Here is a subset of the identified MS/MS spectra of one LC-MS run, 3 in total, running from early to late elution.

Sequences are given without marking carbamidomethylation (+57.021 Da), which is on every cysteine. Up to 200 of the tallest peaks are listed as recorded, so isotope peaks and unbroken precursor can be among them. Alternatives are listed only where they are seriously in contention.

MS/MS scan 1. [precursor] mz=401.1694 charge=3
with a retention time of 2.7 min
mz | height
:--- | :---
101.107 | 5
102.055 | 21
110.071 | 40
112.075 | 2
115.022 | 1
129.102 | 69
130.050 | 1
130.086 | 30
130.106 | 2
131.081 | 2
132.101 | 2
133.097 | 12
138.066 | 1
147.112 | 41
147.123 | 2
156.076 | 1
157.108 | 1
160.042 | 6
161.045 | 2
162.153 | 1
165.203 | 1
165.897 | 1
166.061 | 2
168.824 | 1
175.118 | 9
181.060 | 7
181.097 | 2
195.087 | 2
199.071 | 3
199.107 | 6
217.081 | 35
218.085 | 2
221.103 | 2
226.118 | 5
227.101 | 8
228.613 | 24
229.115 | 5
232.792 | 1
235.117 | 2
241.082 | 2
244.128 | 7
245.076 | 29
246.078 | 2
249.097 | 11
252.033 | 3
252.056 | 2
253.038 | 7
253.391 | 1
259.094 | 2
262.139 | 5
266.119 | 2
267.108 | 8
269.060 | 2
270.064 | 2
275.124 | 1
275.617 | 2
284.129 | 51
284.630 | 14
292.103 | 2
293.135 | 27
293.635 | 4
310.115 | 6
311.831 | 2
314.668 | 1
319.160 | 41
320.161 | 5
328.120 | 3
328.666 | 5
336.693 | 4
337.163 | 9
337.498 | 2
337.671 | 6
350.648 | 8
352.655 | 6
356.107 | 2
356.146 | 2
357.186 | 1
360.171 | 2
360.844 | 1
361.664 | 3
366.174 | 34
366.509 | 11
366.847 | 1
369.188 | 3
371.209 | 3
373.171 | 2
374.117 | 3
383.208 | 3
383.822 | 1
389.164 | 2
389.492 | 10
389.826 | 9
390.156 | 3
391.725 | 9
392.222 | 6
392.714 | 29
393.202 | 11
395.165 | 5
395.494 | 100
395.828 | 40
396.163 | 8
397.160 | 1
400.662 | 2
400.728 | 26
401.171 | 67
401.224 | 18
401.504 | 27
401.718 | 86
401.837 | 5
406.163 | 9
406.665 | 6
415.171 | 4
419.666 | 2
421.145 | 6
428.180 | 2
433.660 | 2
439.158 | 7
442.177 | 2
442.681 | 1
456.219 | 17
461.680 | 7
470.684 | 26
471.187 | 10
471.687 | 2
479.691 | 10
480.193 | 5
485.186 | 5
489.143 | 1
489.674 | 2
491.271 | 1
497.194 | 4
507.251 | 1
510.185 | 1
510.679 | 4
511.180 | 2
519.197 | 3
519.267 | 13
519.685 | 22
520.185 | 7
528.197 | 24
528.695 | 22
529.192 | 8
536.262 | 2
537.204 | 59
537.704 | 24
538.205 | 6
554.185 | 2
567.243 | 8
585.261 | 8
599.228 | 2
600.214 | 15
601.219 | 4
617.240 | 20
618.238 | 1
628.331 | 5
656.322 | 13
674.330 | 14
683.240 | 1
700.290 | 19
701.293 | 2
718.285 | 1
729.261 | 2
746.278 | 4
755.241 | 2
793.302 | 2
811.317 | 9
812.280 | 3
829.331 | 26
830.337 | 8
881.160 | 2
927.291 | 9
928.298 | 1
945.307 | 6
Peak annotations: y(1) +K 147.112 | y(2) +D 262.139 | y(3) +G 319.160 | y(4) +H 456.219 | y(4)++ 228.613 | y(5) +E 585.261 | y(5)++ 293.135 | y(6) +D 700.290 | y(6)++ 350.648 | y(7) +E 829.331 | y(7)++ 415.171 | y(8)++ +E 479.691 | y(9)++ +D 537.204 | b(2) +KD 244.128 | b(3) +E 373.171 | b(5) +ED 617.240 | b(6) +E 746.278 | b(7)++ +H 442.177 | b(8)++ +G 470.684 | b(9)++ +D 528.197 | y(1)-H2O 129.102 | y(1)-NH3 130.086 | y(5)-H2O++ 284.129 | y(7)-H2O 811.317 | y(7)-H2O++ 406.163 | b(2)-H2O 226.118 | b(2)-NH3 227.101 | b(3)-NH3 356.146 | b(4)-NH3 485.186 | b(5)-H2O 599.228 | b(5)-NH3 600.214 | b(6)-NH3 729.261 | b(7)-NH3++ 433.660 | b(8)-H2O++ 461.680 | b(9)-H2O++ 519.197 | b(9)-NH3++ 519.685 | a(1) 101.107 | a(6) 718.285 | precursor-H2O+++ 395.165 | precursor-NH3+++ 395.494 | precursor+++ 401.171 | internal-HG 195.087 | internal-DE-CO 217.081 | internal-EE-H2O 241.082 | internal-DE 245.076 | internal-EH-H2O 249.097 | internal-EE 259.094 | internal-EH 267.108 | internal-HGD 310.115 | internal-DEE-H2O 356.107 | internal-DEE 374.117 | internal-DEHG 439.158 | internal-DEED 489.143 | internal-EDEH 511.180 | imm(E) 102.055 | imm(H) 110.071 | y(1)-H2O iso1 130.106 | internal-DE-CO iso1 218.085 | y(4)++ iso1 229.115 | internal-DE iso1 246.078 | y(5)-H2O++ iso1 284.630 | y(5)++ iso1 293.635 | y(3) iso1 320.161 | precursor-NH3+++ iso1 395.828 | precursor-NH3+++ iso2 396.163 | precursor+++ iso1 401.504 | precursor+++ iso2 401.837 | y(7)-H2O++ iso1 406.665 | b(7)++ iso1 442.681 | b(8)++ iso1 471.187 | b(8)++ iso2 471.687 | y(8)++ iso1 480.193 | b(9)-NH3++ iso1 520.185 | b(9)++ iso1 528.695 | b(9)++ iso2 529.192 | y(9)++ iso1 537.704 | y(9)++ iso2 538.205 | b(5)-NH3 iso1 601.219 | b(5) iso1 618.238 | y(6) iso1 701.293 | y(7) iso1 830.337
Top hit: KDEEDEHGDK
Probability correct: 99%
Also possible: none
Intensity explained: 70%

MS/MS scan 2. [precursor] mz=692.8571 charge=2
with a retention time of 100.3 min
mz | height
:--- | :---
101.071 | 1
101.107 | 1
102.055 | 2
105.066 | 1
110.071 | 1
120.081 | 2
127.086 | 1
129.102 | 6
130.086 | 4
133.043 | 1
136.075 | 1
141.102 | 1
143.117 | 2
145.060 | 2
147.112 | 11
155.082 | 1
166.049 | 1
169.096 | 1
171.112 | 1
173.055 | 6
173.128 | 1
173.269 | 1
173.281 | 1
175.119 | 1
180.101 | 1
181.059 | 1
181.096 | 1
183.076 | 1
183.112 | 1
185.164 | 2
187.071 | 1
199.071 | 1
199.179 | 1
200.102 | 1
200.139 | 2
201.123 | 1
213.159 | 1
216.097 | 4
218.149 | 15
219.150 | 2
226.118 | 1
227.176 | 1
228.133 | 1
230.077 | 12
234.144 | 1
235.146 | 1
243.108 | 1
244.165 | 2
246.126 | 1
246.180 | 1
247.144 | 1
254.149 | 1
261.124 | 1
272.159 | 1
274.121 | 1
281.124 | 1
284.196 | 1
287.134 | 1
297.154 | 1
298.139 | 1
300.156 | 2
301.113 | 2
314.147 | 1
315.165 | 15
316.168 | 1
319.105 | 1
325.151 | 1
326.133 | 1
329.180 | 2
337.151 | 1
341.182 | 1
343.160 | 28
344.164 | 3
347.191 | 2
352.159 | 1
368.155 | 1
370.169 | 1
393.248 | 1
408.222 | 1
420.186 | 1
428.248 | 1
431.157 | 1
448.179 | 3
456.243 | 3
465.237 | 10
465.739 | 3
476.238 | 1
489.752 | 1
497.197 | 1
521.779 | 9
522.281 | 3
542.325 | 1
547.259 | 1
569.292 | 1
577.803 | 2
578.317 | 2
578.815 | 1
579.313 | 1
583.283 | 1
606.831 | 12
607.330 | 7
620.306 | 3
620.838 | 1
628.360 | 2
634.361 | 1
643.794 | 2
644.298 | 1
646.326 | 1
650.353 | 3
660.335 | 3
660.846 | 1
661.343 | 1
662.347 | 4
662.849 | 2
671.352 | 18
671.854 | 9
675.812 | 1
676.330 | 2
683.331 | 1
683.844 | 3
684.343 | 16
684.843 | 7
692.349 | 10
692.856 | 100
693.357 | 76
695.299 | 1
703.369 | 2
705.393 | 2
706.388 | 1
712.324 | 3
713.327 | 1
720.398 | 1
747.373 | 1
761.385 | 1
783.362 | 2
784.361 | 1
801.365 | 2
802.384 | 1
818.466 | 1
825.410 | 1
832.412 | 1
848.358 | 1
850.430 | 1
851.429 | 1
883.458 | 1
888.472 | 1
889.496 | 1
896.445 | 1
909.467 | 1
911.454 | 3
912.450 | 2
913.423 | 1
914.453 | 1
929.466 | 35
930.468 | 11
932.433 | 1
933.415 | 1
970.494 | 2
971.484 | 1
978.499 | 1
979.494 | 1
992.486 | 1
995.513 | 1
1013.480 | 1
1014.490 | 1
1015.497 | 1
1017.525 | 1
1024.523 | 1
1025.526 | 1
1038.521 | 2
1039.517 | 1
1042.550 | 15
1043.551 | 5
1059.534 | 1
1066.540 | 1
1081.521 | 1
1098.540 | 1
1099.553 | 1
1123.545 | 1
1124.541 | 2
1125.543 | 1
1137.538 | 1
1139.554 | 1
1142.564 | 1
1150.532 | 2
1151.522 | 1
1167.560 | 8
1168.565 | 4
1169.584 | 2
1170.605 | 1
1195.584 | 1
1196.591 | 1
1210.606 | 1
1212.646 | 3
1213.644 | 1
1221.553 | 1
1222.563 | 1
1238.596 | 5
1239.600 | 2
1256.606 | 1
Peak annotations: y(1) +K 147.112 | y(2) +A 218.149 | y(3) +E 347.191 | y(4) +E 476.238 | y(6) +RA 703.369 | y(7) +E 832.412 | y(8) +P 929.466 | y(8)++ 465.237 | y(9) +L 1042.550 | y(9)++ 521.779 | y(10)++ +I 578.317 | y(11) +G 1212.646 | y(11)++ 606.831 | b(1) +[Carbamyl]-E 173.055 | b(2) +G 230.077 | b(3) +I 343.160 | b(4) +L 456.243 | b(9) 1038.521 | b(10) +E 1167.560 | b(11) +A 1238.596 | y(1)-H2O 129.102 | y(1)-NH3 130.086 | y(2)-H2O 200.139 | y(2)-NH3 201.123 | y(3)-H2O 329.180 | y(8)-H2O 911.454 | b(3)-H2O 325.151 | b(10)-NH3 1150.532 | a(1) 145.060 | a(3) 315.165 | a(4) 428.248 | a(11) 1210.606 | precursor-H2O++ 683.844 | precursor-NH3++ 684.343 | precursor++ 692.856 | internal-GI-CO 143.117 | internal-GI 171.112 | internal-IL-CO 199.179 | internal-IL 227.176 | internal-GIL 284.196 | internal-PERAE 583.283 | internal-PERAEE 712.324 | imm(K) 101.107 | imm(E) 102.055 | y(2) iso1 219.150 | a(3) iso1 316.168 | b(3) iso1 344.164 | y(8)++ iso1 465.739 | y(9)++ iso1 522.281 | y(10)++ iso1 578.815 | y(10)++ iso2 579.313 | y(11)++ iso1 607.330 | precursor-NH3++ iso1 684.843 | precursor++ iso1 693.357 | internal-PERAEE iso1 713.327 | y(8)-H2O iso1 912.450 | y(8) iso1 930.468 | b(9) iso1 1039.517 | y(9) iso1 1043.551 | b(10) iso1 1168.565 | y(11) iso1 1213.644 | b(11) iso1 1239.600
Top hit: [Carbamyl]-EGILPERAEEAK
Probability correct: 99%
Also possible: none
Intensity explained: 75%

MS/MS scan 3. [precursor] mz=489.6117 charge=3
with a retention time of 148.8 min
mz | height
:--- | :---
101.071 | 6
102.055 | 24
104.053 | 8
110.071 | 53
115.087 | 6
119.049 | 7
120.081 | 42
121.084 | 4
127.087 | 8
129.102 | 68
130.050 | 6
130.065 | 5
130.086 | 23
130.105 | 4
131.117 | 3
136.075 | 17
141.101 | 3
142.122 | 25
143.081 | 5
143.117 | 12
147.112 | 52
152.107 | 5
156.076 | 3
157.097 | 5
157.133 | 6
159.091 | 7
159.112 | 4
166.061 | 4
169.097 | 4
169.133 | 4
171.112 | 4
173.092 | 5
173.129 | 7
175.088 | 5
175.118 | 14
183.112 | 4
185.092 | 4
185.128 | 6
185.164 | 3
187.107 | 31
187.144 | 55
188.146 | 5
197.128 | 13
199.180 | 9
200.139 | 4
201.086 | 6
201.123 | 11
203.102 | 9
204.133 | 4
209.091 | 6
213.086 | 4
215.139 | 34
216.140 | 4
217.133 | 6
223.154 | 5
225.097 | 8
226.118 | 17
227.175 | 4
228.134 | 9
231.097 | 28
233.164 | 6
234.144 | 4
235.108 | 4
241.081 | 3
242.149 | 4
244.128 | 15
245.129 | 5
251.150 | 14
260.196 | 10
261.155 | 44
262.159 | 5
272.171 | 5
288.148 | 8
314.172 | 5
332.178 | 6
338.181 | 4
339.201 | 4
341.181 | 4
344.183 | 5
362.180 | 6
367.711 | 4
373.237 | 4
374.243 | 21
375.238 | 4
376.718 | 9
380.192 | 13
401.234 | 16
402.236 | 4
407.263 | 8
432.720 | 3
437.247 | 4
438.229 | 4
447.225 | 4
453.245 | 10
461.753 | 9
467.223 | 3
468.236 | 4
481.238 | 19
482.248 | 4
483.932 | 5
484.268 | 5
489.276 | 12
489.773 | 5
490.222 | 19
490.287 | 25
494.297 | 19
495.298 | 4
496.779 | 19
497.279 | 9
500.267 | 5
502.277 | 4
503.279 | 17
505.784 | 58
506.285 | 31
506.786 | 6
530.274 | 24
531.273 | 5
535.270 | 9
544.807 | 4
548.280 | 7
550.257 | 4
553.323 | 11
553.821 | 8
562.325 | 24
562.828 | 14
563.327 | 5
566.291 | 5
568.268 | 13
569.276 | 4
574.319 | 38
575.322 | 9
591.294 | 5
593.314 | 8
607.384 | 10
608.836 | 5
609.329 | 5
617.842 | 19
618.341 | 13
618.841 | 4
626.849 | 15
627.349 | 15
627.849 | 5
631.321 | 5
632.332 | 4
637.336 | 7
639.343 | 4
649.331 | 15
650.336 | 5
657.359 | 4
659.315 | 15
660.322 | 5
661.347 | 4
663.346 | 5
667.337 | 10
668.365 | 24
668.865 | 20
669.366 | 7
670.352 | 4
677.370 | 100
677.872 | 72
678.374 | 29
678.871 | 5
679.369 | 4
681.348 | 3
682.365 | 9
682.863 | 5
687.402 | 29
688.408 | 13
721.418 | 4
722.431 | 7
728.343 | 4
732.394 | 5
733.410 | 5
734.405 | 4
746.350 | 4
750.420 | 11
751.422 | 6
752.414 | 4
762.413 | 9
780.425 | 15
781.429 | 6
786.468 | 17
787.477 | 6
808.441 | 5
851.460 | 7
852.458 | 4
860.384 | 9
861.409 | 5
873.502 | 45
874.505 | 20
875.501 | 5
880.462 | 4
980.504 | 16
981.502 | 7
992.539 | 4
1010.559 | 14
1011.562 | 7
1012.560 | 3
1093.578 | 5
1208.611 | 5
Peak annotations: y(1) +K 147.112 | y(2) +N 261.155 | y(3) +L 374.243 | y(4) +E 503.279 | y(5) +A 574.319 | y(6) +I 687.402 | y(7) +V 786.468 | y(8) +S 873.502 | y(9) +H 1010.559 | y(9)++ 505.784 | y(10)++ +L 562.325 | y(11)++ +E 626.849 | y(12)++ +T 677.370 | b(2) +IT 215.139 | b(3) +E 344.183 | b(6)++ +LHS 341.181 | b(7) +V 780.425 | b(10) +IAE 1093.578 | y(1)-H2O 129.102 | y(1)-NH3 130.086 | y(2)-NH3 244.128 | y(9)-H2O++ 496.779 | y(10)-H2O++ 553.323 | y(11)-H2O++ 617.842 | y(12)-H2O++ 668.365 | b(2)-H2O 197.128 | b(6)-H2O 663.346 | b(6)-H2O++ 332.178 | b(7)-H2O 762.413 | a(2) 187.144 | precursor-NH3+++ 483.932 | internal-IA-CO 157.133 | internal-SV-CO 159.112 | internal-SV-H2O 169.097 | internal-AE-CO 173.092 | internal-IA 185.128 | internal-SV 187.107 | internal-LN-CO 200.139 | internal-AE 201.086 | internal-TE-CO 203.102 | internal-TE-H2O 213.086 | internal-LH-CO 223.154 | internal-HS 225.097 | internal-LN 228.134 | internal-TE 231.097 | internal-LH 251.150 | internal-IAE 314.172 | internal-LHS 338.181 | internal-ELH-H2O 362.180 | internal-ELH 380.192 | internal-LHSV 437.247 | internal-ELHS 467.223 | internal-TELH 481.238 | imm(E) 102.055 | imm(H) 110.071 | a(2) iso1 188.146 | b(2) iso1 216.140 | y(2)-NH3 iso1 245.129 | y(2) iso1 262.159 | precursor-NH3+++ iso1 484.268 | y(9)-H2O++ iso1 497.279 | y(9)++ iso1 506.285 | y(9)++ iso2 506.786 | y(10)-H2O++ iso1 553.821 | y(10)++ iso1 562.828 | y(10)++ iso2 563.327 | y(5) iso1 575.322 | y(11)-H2O++ iso1 618.341 | y(11)-H2O++ iso2 618.841 | y(11)++ iso1 627.349 | y(11)++ iso2 627.849 | y(12)-H2O++ iso1 668.865 | y(12)-H2O++ iso2 669.366 | y(12)++ iso1 677.872 | y(12)++ iso2 678.374 | y(12)++ iso3 678.871 | y(6) iso1 688.408 | b(7) iso1 781.429 | y(7) iso1 787.477 | y(8) iso1 874.505 | y(8) iso2 875.501 | y(9) iso1 1011.562 | y(9) iso2 1012.560
Top hit: ITELHSVIAELNK
Probability correct: 99%
Also possible: none
Intensity explained: 63%

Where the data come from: The material is from Homo sapiens. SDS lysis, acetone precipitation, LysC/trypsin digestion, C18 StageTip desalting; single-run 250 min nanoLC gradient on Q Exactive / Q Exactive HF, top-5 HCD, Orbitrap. Enzyme used for proteolysis: trypsin. For these spectra the fragmentation method was HCD.